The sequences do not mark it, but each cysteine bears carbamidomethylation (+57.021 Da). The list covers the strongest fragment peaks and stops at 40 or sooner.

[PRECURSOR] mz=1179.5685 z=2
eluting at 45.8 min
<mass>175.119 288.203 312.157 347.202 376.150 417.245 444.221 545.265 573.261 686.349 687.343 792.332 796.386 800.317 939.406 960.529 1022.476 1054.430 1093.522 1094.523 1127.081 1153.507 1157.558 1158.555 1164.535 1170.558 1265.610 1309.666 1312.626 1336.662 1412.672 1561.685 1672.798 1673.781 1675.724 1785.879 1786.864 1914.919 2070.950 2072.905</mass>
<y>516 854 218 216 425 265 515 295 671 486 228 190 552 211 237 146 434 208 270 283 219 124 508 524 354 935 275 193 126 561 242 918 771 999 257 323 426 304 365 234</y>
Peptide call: ATRDELPYTFAAPESYEELR (confidence 99%)
Error: +2.1 ppm
Matched intensity: 57%
Cleavages seen: 11 of 19
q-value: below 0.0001
Residues whose order the peaks leave open: A1-D4, P7-Y8, T9-F10, P13-E14, S15-E17
Ion assignments: 175.119 [y1] | 288.203 [y2] | 417.245 [y3] | 444.221 [b4] | 573.261 [b5] | 686.349 [b6] | 796.386 [y6] | 1022.476 [y8] | 1093.522 [y9] | 1094.523 [y9 M+1] | 1164.535 [y10] | 1170.558 [prec-H2O++] | 1265.610 [b11] | 1336.662 [b12] | 1412.672 [y12] | 1672.798 [y14] | 1785.879 [y15] | 1914.919 [y16] | 2070.950 [b18]

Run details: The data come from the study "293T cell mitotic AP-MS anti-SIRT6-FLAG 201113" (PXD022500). The specimen is from Homo sapiens. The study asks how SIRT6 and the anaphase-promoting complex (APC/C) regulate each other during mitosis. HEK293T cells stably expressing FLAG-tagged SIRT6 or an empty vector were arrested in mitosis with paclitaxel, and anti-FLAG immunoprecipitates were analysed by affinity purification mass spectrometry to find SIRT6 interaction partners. Experimental condition: strain: HEK293T; material: cells; treatment: paclitaxel (mitotic arrest); time: mitosis; medium: DMEM with 10% fetal bovine serum; extract: anti-FLAG immunoprecipitation, in-gel digest. The digesting enzyme was trypsin. Spectra from Q Exactive HF, fragmentation method HCD.